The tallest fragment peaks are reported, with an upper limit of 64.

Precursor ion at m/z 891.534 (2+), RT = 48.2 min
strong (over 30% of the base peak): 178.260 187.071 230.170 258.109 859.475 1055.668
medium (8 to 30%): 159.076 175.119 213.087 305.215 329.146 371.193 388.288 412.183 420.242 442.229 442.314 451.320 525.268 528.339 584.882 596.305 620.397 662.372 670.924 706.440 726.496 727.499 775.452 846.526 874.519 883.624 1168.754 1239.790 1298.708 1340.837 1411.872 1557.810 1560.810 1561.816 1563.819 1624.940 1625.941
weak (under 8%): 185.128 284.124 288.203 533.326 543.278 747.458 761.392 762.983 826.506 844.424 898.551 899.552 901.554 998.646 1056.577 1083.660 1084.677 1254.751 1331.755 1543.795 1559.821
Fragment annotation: 451.32: y1 +K(tmtpro), 883.62: y2 +K(tmtpro), 998.65: y3 +D, 1055.67: y4 +G, 1168.75: y5 +L, 1239.79: y6 +A, 620.40: y6^2, 1340.84: y7 +T, 670.92: y7^2, 1411.87: y8 +A, 706.44: y8^2, 762.98: y9^2 +L, 187.07: b2 +DA, 258.11: b3 +A, 371.19: b4 +L, 442.23: b5 +A, 543.28: b6 +T, 1331.76: b11, 525.27: b6-18, 596.31: b7-18, 159.08: a2, 185.13: internal AL, 305.22: whole tag
Assignment: DAALATALGDK(tmtpro)K(tmtpro), secure
Molecular formula: C66[13C]14H138N16[15N]4O24; Theoretical neutral mass: 1781.0544 Da; Intensity explained: 47%; Bond coverage: 10 of 11; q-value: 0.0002; Observed mass: 1781.053 Da; Order not fixed by the main ion series: D1-A2

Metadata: The sample originates from Mus musculus. Conditions of this sample: material: heart. Protease used: trypsin. MS instrument: Orbitrap Fusion Lumos | fragmentation: HCD.